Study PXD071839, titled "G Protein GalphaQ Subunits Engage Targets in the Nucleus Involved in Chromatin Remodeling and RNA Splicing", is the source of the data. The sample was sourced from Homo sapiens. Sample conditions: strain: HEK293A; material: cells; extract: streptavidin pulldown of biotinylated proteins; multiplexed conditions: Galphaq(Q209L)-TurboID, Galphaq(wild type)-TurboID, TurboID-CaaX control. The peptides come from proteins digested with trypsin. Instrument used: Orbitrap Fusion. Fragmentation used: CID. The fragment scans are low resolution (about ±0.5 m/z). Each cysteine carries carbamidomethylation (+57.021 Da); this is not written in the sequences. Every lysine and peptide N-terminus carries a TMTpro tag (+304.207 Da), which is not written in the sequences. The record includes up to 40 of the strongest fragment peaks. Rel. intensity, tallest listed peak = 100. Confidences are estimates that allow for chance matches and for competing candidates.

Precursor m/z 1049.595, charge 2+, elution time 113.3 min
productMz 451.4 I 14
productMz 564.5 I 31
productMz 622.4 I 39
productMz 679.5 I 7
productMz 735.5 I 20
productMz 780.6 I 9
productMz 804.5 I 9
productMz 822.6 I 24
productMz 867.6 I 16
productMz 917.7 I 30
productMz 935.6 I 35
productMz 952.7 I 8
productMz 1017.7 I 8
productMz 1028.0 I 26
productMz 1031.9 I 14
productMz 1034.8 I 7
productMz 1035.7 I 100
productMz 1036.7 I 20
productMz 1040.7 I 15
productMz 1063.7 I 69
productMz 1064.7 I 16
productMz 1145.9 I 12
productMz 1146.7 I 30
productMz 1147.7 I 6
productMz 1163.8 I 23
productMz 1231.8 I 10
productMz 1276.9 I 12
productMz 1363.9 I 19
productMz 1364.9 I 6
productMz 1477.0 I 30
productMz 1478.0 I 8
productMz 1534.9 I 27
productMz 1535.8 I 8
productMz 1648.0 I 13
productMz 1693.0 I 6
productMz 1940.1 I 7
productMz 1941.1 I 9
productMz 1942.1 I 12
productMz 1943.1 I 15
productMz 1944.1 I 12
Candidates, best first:
  TTDLSIQPASTDLK, 99%
Calculated monoisotopic mass: 2097.1814 Da
Share of listed intensity explained: 84%
Backbone bonds with an ion: 11 of 13
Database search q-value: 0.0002
From protein: Protein AHNAK2 (AHNAK2, Q8IVF2)
Position in protein: 1043-1056
Organism: Homo sapiens
Labelled peaks: 451.4 = y1+, 564.5 = y2+, 622.4 = b3+, 679.5 = y3+, 735.5 = b4+, 780.6 = y4+, 804.5 = b5-H2O+, 822.6 = b5+, 867.6 = y5+, 917.7 = b6-H2O+, 935.6 = b6+, 1017.7 = y7-H2O+, 1035.7 = y7+, 1036.7 = y7+ isotope, 1040.7 = prec-H2O++, 1063.7 = b7+, 1064.7 = b7+ isotope, 1146.7 = y8-NH3+, 1147.7 = y8-NH3+ isotope, 1163.8 = y8+, 1231.8 = b9+, 1276.9 = y9+, 1363.9 = y10+, 1364.9 = y10+ isotope, 1477.0 = y11+, 1478.0 = y11+ isotope, 1534.9 = b12+, 1535.8 = b12+ isotope, 1648.0 = b13+, 1693.0 = y13+